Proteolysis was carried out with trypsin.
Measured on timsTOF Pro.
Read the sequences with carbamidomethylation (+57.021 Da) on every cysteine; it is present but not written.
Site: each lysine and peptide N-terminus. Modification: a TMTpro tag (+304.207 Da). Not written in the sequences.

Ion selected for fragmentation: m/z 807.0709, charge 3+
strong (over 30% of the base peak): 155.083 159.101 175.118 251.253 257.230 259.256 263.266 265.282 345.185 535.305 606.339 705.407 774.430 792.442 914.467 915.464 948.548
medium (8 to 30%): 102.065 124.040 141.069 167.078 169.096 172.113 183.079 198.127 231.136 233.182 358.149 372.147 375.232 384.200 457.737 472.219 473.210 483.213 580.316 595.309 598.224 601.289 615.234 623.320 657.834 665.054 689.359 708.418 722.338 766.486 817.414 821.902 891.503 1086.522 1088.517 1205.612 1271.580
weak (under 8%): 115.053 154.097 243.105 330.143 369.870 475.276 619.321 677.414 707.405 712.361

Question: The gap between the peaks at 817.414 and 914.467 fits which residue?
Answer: A gap of 97.053 fits proline (P), residue mass 97.053.

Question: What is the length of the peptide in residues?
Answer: A total of 24 residues.

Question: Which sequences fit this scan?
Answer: TEAVSVGEAGGAGDPGAAAGDSLR (0.99)

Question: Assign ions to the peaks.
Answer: 175.118 y1 | 375.232 y3 | 689.359 y7 | 345.185 y7(2+) | 817.414 y9 | 914.467 y10 | 457.737 y10(2+) | 1086.522 y12 | 1271.580 y15 | 535.305 b2 | 606.339 b3 | 705.407 b4 | 792.442 b5 | 891.503 b6 | 948.548 b7 | 1205.612 b10 | 601.289 y6-NH3 | 774.430 b5-H2O | 677.414 a4

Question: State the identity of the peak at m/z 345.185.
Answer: m/z 345.185 represents y7(2+), namely the last 7 residues (AAGDSLR), charge 2+.

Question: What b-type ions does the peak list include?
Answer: b2, b3, b4, b5, b6, b7 and b10.